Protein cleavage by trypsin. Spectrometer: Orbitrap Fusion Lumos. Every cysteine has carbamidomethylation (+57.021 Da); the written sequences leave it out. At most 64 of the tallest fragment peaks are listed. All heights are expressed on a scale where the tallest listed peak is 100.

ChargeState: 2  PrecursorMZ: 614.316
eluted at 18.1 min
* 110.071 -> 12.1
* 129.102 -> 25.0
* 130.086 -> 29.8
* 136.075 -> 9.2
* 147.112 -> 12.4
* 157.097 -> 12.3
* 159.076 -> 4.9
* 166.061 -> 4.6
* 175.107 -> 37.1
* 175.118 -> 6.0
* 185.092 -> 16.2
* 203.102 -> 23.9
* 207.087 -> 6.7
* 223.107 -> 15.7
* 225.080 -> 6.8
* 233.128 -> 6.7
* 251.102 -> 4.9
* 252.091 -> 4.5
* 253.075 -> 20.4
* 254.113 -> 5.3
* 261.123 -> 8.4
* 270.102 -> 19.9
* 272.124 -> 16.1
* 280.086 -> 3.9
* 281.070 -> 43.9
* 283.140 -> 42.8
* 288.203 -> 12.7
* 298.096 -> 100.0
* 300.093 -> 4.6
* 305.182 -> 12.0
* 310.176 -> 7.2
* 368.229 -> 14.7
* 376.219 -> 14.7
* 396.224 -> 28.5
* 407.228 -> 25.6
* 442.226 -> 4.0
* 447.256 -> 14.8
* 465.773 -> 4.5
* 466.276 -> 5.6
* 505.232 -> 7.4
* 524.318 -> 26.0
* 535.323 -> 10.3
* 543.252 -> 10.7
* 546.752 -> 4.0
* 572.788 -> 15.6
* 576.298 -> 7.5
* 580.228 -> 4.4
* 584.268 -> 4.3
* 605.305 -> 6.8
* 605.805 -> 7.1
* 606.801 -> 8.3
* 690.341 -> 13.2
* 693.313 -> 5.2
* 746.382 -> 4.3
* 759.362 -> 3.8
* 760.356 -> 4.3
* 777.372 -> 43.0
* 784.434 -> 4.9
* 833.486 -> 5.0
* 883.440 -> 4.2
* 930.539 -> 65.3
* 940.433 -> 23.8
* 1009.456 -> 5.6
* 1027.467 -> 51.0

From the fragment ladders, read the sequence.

The precursor is at m/z 614.316, its charge is 2+, and its neutral mass is 1226.617 Da.

y series from the C-terminal end, starting value H2O + H+ (19.018):
y1 147.112: +128.094 = K
y2 310.176: +163.064 = Y
y3 407.228: +97.052 = P
y4 535.323: +128.095 = K
y(n) 833.486: +298.163 = residues left unassigned
y(n) 930.539: +97.053 = P
Step from the last y ion to MH+: 297.09 = a gap that may be C(+57.02) + H (this step gives no order)

Starting from a proton (1.007), the b series reads from the N-terminus:
b2 298.096: +297.089 = a gap that may be C(+57.02) + H (this step gives no order)
b(n) 580.228: +282.132 = residues left unassigned
b(n) 693.313: +113.085 = L/I

From b 580.228, y 833.486 and the neutral mass: 185.08 = a gap that may be A + N, or G + Q (this step gives no order)

Partial sequence: {297.089}P{185.08}LKPYK. Any L could be I.

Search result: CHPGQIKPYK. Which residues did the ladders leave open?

297.089 Da is C(+57.02)H, whose residues add up to 297.090.
185.08 Da is GQ, whose residues add up to 185.080.
The whole peptide comes to 1226.623 Da, against 1226.617 measured.

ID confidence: 0.99
Identified fragments: 298.10 b2, 930.54 y8, 283.14 int(PGQ), 130.09 y1-NH3, 396.22 int(PGQI), 524.32 int(PGQIK), 407.23 y3, 129.10 y1-H2O, 270.10 a2, 147.11 y1, 110.07 Imm-H, 535.32 y4, 136.08 Imm-Y, 310.18 y2, 605.81 prec-NH3²⁺, 693.31 b6, 833.49 y7, 465.77 y8²⁺, 580.23 b5, 280.09 b2-H2O